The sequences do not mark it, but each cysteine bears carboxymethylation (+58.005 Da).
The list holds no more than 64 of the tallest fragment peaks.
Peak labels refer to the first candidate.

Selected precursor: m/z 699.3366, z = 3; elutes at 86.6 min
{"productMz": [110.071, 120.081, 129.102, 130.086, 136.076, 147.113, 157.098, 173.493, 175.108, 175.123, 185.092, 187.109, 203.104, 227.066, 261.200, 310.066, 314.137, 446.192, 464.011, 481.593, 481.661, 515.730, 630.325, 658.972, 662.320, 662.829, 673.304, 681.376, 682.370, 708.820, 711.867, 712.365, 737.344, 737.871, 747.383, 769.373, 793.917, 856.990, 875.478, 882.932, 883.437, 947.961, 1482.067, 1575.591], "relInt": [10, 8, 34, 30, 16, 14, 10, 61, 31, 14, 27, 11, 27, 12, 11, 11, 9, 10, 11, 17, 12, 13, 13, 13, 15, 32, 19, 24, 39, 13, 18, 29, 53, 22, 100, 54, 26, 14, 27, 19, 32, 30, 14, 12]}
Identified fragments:
175.123 y1 +R
747.383 y6
875.478 y7 +K
662.320 y11^2
711.867 y12^2 +V
769.373 y13^2 +D
882.932 y15^2 +NI
203.104 b2 +TT
446.192 b4 +EN
630.325 y11-CH4SO^2
185.092 b2-H2O
314.137 b3-H2O
175.108 a2
712.365 y12^2 iso1
883.437 y15^2 iso1
Proposed peptides:
  TTENIDVSM(ox)DVKPSWTTR (90%)
Molecular formula: C88H142N24O33S; Monoisotopic mass: 2094.9892 Da; Mass error: -0.6 ppm; Backbone bonds with an ion: 9 of 17; Protein: Transmembrane protein 237 (TMEM237, Q96Q45); Residues: 198-215; Observed mass: 2094.988 Da

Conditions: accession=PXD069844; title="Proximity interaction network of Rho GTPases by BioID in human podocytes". Source organism: Homo sapiens. The sample: material: immortalized podocytes, streptavidin pulldown; treatment: BioID bait Rac1; genotype: wild type. The peptides come from proteins digested with trypsin. MS instrument: Orbitrap Fusion.